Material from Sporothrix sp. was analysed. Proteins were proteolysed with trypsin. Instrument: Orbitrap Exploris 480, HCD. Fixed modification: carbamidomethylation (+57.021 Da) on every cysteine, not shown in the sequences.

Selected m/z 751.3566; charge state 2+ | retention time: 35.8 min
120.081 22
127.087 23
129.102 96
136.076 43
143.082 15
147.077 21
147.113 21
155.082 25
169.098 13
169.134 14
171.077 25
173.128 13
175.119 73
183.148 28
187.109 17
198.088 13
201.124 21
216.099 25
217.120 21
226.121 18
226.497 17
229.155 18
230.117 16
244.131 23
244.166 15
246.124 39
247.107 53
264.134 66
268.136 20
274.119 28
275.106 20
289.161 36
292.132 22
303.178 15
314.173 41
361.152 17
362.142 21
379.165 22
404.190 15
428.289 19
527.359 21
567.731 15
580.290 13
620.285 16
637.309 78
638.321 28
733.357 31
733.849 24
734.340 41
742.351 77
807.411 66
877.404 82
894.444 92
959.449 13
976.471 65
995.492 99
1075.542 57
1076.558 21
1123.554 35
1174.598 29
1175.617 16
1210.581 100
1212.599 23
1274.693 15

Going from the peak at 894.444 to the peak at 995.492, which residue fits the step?
With a residue mass of 101.048, threonine (T) matches the gap of 101.048.

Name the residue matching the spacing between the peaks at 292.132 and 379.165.
Peak-to-peak difference 87.033; matches serine (S), residue mass 87.032.

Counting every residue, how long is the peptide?
Number of residues: 13.

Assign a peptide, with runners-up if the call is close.
QYSQTSGLGNYQR, probability 99%

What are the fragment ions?
136.076 is immonium Y, 175.119 is y1, 198.088 is internal SQ-18, 216.099 is internal SQ, 264.134 is a2, 274.119 is b2-18, 275.106 is b2-17, 292.132 is b2, 303.178 is y2, 361.152 is b3-18, 379.165 is b3, 580.290 is y4, 620.285 is y5-17, 637.309 is y5, 733.357 is y6-17, 742.351 is precursor-18^2, 807.411 is y7, 877.404 is y8-17, 894.444 is y8, 995.492 is y9, 1123.554 is y10, 1210.581 is y11

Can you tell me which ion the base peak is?
At m/z 1210.581: y11, corresponding to the last 11 residues (SQTSGLGNYQR), charge 1+.

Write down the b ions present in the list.
b2 and b3.

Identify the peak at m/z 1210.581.
Peak at m/z 1210.581, assigned y11: the last 11 residues (SQTSGLGNYQR), charge 1+.